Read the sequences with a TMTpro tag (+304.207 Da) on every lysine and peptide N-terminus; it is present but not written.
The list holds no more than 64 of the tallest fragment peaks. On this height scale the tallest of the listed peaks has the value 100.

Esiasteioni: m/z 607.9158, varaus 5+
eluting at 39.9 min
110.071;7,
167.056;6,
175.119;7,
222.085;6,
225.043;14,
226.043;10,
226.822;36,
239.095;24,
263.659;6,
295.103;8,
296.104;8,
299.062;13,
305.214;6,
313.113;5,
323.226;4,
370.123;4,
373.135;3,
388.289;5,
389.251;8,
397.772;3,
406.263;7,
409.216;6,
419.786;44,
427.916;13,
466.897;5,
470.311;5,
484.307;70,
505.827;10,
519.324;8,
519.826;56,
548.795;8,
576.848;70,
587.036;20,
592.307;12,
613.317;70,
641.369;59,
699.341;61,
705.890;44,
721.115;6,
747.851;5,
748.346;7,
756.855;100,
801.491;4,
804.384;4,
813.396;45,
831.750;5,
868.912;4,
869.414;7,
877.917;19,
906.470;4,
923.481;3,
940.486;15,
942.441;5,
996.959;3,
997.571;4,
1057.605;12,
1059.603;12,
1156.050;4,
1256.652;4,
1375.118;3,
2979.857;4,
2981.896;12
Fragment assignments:
175.119: y1 +R
389.251: y3 +LT
263.659: y4++ +H
940.486: y8
548.795: y9++ +R
613.317: y10++ +E
409.216: y10+++
699.341: y12++ +GD
756.855: y13++ +D
813.396: y14++ +I
877.917: y15++ +E
942.441: y16++ +E
406.263: b1 +T
419.786: b2++ +K
484.307: b3++ +E
519.826: b4++ +A
576.848: b5++ +N
641.369: b6++ +E
705.890: b7++ +E
747.851: y13-H2O++
748.346: y13-NH3++
868.912: y15-H2O++
869.414: y15-NH3++
373.135: int(NEE)
110.071: imm H
305.214: tag ion
Candidate: TKEANEEIDGDERPETSHLTR (prob. 99%)
Modified residues: only the fixed ones
Formula: C114[13C]14H209N33[15N]4O47
Calculated mass: 3034.5453 Da
Error: -0.9 ppm
Matched intensity: 71%
Backbone bonds with an ion: 15 of 20
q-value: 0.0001
Observed mass: 3034.543 Da

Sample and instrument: The peptides result from digestion with trypsin. Acquisition instrument: Orbitrap Fusion Lumos.